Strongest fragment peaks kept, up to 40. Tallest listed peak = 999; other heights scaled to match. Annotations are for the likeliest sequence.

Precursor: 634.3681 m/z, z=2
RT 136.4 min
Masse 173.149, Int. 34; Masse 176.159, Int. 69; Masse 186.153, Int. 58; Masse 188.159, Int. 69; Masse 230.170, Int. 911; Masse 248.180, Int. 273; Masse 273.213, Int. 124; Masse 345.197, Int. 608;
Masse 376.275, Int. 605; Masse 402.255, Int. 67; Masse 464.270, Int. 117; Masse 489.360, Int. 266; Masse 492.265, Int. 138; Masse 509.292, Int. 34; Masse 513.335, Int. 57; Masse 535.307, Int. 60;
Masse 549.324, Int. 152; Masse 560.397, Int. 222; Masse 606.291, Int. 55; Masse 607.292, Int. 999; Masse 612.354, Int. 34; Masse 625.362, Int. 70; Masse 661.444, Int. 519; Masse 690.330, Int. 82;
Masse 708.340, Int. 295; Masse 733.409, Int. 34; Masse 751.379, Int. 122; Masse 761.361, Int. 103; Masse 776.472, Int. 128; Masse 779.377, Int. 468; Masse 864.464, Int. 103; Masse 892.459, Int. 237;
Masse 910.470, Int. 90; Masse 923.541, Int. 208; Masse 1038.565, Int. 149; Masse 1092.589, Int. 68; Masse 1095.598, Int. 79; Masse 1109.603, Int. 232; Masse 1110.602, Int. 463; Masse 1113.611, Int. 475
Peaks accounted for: 376.275 (y1+), 489.360 (y2+), 560.397 (y3+), 661.444 (y4+), 776.472 (y5+), 923.541 (y6+), 345.197 (b1+), 492.265 (b2+), 607.292 (b3+), 708.340 (b4+), 779.377 (b5+), 892.459 (b6+), 690.330 (b4-H2O+), 761.361 (b5-H2O+), 464.270 (a2+), 751.379 (a5+), 864.464 (a6+), 625.362 (parent-H2O++), 230.170 (tag ion)
Proposed peptides: {"[+229.1629]-DFDTALK[+229.1629]": "99%"}
Modifications: a TMT 6/10/11-plex tag on the N-terminus and a TMT 6/10/11-plex tag on K7
Chemical formula: C52[13C]8H96N10[15N]2O17
Monoisotopic mass: 1266.7225 Da
Mass error: -0.7 ppm
Explained intensity: 70%
Cleavages seen: 6 of 6
Protein: Stress-induced-phosphoprotein 1 (STIP1, P31948)
Neutral mass: 1266.722 Da
Residues the ladder does not order: none

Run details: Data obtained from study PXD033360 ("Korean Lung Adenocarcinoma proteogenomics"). The sample is from Homo sapiens. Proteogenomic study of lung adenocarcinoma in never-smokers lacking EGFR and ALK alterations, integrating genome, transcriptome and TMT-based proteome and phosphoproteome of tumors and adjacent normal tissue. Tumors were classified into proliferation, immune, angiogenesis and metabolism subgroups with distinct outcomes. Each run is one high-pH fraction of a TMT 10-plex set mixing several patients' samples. The proteins were cleaved with trypsin. Spectra were recorded on Q Exactive using HCD fragmentation.